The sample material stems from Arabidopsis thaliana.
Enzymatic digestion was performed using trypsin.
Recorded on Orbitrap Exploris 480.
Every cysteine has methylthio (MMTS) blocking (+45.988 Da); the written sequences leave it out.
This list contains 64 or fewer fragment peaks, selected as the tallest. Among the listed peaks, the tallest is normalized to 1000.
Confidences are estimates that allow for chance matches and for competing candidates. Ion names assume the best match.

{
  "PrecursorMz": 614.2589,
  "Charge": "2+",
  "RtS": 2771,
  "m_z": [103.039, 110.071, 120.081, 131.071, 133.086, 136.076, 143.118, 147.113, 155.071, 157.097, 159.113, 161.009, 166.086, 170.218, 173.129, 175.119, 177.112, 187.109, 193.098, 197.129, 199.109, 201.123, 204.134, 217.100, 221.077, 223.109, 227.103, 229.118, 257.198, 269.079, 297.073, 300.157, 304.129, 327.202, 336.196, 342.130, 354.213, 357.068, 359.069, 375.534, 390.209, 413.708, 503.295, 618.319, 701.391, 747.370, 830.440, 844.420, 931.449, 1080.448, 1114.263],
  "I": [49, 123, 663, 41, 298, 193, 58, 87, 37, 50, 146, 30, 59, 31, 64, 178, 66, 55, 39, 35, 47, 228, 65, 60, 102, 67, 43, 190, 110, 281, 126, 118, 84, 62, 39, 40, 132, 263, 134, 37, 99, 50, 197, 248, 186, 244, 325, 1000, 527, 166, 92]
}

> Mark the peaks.
175.119: y1; 390.209: y3; 503.295: y4; 618.319: y5; 747.370: y6; 844.420: y7; 931.449: y8; 1080.448: y9; 297.073: b2; 413.708: y7-H2O^2; 269.079: a2; 199.109: int(PE-CO); 201.123: int(DL-CO); 227.103: int(PE); 229.118: int(DL); 342.130: int(PED); 120.081: Imm-F

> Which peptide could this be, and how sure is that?
FCSPEDLTNR (0.99)